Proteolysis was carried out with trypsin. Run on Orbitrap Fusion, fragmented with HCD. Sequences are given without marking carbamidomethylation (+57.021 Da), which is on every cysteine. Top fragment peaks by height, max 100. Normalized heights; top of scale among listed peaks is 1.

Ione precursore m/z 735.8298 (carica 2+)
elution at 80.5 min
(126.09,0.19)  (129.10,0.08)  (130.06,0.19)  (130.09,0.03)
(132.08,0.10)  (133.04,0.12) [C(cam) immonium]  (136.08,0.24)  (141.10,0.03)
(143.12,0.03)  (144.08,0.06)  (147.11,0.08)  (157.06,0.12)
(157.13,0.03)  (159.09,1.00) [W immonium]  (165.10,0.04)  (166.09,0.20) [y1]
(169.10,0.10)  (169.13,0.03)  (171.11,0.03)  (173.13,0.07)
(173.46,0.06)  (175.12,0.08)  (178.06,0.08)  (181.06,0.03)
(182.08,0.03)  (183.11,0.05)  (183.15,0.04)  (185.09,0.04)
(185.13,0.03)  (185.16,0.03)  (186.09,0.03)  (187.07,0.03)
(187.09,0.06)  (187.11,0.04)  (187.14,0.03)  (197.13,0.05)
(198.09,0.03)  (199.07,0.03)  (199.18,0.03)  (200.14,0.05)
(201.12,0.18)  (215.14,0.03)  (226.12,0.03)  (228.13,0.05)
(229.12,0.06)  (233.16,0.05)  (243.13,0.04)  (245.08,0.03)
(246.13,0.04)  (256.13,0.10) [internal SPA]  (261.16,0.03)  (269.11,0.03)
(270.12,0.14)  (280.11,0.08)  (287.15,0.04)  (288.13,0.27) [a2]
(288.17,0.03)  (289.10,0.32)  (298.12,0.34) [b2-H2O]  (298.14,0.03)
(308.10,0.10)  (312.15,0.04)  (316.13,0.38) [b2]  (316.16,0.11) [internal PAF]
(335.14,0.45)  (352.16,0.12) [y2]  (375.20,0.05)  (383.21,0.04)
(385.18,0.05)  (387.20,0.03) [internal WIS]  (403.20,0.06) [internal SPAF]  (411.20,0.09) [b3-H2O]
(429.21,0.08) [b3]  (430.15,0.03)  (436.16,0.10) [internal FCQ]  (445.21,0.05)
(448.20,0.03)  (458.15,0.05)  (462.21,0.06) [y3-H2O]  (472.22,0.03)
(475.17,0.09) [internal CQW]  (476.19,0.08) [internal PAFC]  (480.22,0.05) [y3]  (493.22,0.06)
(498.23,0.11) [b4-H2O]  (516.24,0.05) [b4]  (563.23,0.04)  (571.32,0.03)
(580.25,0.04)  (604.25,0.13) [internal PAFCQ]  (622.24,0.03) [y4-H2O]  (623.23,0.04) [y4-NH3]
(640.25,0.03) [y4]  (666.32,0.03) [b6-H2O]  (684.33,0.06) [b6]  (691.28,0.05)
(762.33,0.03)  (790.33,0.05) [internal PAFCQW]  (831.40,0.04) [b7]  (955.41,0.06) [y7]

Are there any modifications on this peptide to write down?
Modifications to report: none.

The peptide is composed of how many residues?
Length: 11 residues.

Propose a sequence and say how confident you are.
EWISPAFCQWF
Match confidence: high, 99%

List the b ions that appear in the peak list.
b2, b3, b4, b6 and b7.

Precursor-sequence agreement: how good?
Referenced to the computed m/z of 735.8292, the error is +0.8 ppm.

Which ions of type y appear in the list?
y1, y2, y3, y4 and y7.

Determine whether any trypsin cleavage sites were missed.
No site was missed.